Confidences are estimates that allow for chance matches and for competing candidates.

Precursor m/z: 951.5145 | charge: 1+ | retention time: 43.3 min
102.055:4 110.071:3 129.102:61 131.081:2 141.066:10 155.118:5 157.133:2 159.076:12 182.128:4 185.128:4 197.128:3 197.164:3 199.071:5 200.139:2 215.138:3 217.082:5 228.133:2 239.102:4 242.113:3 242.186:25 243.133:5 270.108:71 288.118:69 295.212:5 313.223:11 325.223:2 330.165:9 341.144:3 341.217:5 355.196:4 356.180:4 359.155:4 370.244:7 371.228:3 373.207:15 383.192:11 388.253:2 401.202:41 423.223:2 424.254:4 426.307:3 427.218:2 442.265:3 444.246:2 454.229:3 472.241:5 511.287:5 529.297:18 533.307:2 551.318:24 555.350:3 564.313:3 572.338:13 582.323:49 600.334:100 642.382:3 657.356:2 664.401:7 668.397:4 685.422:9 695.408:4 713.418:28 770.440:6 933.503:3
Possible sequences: {"ASELKALGY": 0.99}
PTMs: none
Elemental formula: C43H70N10O14
Calculated monoisotopic mass: 950.5073 Da
Error: -0.1 ppm
Explained intensity: 69%
Cleavages seen: 7 of 8
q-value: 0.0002
Protein's organism: Homo sapiens
Measured neutral mass: 950.507 Da
Order not fixed by the main ion series: A1-S2
Peaks accounted for: 239.102: y2, 423.223: y4, 551.318: y5, 664.401: y6, 159.076: b2, 288.118: b3, 401.202: b4, 529.297: b5, 600.334: b6, 713.418: b7, 770.440: b8, 383.192: b4-H2O, 511.287: b5-H2O, 582.323: b6-H2O, 695.408: b7-H2O, 131.081: a2, 373.207: a4, 572.338: a6, 685.422: a7, 933.503: parent-H2O, 157.133: int(AL-CO), 185.128: int(AL), 199.071: int(SE-H2O), 200.139: int(KA), 215.138: int(EL-CO), 217.082: int(SE), 242.186: int(LK), 243.133: int(EL), 313.223: int(LKA), 330.165: int(SEL), 370.244: int(KALG), 371.228: int(ELK), 426.307: int(LKAL), 442.265: int(ELKA), 102.055: immonium E

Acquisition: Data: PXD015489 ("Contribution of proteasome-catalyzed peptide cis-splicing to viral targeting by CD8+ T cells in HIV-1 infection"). This one is from Homo sapiens. Cells lysed, HLA-I complexes immunoprecipitated with W6/32, peptides acid-eluted, RP-HPLC fractionated (odd/even pools without beta2-microglobulin), label-free LC-MS/MS on Orbitrap Fusion Lumos with de novo sequencing. Conditions of this sample: strain: C8166; material: T cell line cells; treatment: uninfected; extract: HLA class I-bound peptides (W6/32 immunoprecipitation). Proteolytic digestion was not part of the sample preparation. The instrument used was Orbitrap Fusion Lumos.